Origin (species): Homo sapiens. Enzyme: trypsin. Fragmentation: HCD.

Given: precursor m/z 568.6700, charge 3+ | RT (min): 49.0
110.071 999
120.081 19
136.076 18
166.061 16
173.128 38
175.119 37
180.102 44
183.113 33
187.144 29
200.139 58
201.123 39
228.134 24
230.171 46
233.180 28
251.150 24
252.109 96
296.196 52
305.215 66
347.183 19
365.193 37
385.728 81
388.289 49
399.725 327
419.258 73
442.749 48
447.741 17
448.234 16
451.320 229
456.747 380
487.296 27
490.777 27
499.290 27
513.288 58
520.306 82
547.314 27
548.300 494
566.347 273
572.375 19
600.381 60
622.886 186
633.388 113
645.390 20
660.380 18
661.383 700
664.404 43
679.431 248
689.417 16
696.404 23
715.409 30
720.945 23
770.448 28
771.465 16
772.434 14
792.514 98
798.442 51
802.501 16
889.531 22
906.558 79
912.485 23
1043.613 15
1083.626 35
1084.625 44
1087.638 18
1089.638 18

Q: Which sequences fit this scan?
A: {"[TMTpro]-NELHNLLDK[TMTpro]": 0.99}

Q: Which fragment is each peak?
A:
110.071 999 H immonium
120.081 19 none
136.076 18 none
166.061 16 none
173.128 38 none
175.119 37 none
180.102 44 none
183.113 33 none
187.144 29 none
200.139 58 int NL-CO
201.123 39 none
228.134 24 int NL
230.171 46 none
233.180 28 none
251.150 24 int LH
252.109 96 int HN
296.196 52 none
305.215 66 whole tag
347.183 19 none
365.193 37 int LHN
385.728 81 none
388.289 49 none
399.725 327 b4++
419.258 73 b1
442.749 48 none
447.741 17 b5-H2O++
448.234 16 b5-NH3++
451.320 229 y1
456.747 380 b5++
487.296 27 none
490.777 27 none
499.290 27 none
513.288 58 b6++
520.306 82 a2
547.314 27 none
548.300 494 b2
566.347 273 y2
572.375 19 none
600.381 60 none
622.886 186 none
633.388 113 a3
645.390 20 none
660.380 18 none
661.383 700 b3
664.404 43 none
679.431 248 y3
689.417 16 none
696.404 23 none
715.409 30 none
720.945 23 none
770.448 28 a4
771.465 16 none
772.434 14 none
792.514 98 y4
798.442 51 b4
802.501 16 none
889.531 22 y5-NH3
906.558 79 y5
912.485 23 b5
1043.613 15 y6
1083.626 35 none
1084.625 44 none
1087.638 18 none
1089.638 18 none

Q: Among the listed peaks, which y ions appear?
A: y1, y2, y3, y4, y5 and y6.

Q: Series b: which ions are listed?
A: b1, b2, b3, b4, b5 and b6.